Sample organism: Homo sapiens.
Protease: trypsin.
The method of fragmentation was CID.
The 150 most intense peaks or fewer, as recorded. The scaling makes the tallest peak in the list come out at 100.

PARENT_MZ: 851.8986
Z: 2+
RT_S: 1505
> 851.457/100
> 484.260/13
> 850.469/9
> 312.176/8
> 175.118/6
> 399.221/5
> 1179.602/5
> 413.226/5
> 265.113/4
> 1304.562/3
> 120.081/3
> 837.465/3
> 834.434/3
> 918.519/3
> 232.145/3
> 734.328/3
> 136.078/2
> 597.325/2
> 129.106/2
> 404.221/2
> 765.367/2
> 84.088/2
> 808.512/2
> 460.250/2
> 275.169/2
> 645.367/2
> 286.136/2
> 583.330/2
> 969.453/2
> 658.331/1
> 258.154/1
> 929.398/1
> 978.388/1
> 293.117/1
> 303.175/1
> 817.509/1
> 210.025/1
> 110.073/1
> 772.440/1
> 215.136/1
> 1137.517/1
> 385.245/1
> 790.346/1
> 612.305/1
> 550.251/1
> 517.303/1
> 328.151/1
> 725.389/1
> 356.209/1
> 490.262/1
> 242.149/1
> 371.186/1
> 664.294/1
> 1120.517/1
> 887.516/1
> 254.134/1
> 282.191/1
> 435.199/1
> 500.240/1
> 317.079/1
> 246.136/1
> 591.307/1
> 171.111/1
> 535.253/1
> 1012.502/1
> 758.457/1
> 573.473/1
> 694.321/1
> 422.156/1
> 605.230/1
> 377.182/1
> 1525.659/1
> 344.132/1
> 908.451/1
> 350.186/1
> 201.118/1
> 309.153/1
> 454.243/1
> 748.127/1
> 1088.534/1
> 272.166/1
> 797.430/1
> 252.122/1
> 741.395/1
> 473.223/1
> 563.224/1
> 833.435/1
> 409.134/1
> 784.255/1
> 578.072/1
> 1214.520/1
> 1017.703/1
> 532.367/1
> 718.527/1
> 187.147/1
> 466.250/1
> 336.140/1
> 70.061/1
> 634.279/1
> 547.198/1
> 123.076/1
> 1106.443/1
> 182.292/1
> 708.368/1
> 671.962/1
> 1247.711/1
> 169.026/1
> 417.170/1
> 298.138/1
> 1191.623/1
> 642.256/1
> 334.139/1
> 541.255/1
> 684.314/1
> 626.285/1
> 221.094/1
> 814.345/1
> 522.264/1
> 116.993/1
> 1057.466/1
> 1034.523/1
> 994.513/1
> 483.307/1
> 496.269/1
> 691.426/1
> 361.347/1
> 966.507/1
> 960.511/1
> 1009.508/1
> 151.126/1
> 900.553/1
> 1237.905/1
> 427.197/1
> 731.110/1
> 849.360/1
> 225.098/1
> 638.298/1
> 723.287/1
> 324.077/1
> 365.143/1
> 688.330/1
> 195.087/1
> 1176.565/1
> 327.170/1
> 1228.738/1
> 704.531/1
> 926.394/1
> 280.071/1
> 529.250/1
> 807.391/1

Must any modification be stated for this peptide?
Yes. To report: trioxidation on C10.

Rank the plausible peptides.
LGLDPTQEDC[Trioxidation]VATHR
Estimated confidence: strong

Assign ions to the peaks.
110.073 = Imm-H, 171.111 = b2, 175.118 = y1, 286.136 = int(GLD), 312.176 = y2, 399.221 = b4, 413.226 = y3, 466.250 = y4-H2O, 484.260 = y4, 496.269 = b5, 583.330 = y5, 597.325 = b6, 708.368 = b7-NH3, 725.389 = b7, 734.328 = y6, 849.360 = y7, 969.453 = b9, 978.388 = y8, 1106.443 = y9, 1304.562 = y11

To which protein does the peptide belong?
Hexokinase-2 (HK2, P52789), residues 359 to 373.